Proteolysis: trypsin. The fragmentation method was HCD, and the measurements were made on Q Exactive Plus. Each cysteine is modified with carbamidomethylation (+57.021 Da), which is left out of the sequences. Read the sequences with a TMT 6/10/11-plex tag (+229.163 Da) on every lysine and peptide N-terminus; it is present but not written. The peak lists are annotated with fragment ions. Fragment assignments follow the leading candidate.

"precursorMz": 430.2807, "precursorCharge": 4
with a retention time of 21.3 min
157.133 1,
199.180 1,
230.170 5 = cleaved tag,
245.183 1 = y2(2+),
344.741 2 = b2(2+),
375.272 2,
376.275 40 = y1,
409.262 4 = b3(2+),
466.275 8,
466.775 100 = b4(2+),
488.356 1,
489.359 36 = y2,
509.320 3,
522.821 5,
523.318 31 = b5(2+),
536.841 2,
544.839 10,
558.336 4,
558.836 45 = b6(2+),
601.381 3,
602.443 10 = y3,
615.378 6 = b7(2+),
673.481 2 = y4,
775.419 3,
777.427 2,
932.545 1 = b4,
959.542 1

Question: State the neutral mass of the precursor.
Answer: 1717.094 Da, where the mass equals 4 times (m/z − 1.00728).

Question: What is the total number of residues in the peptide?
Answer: Number of residues: 9.

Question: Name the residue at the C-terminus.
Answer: The residue is lysine (K).

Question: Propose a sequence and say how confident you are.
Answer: TKEDIALLK (confident)

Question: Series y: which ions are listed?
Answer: y1, y2, y3 and y4.

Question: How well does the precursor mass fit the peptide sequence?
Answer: The error is -1.2 ppm relative to the theoretical m/z of 430.2812.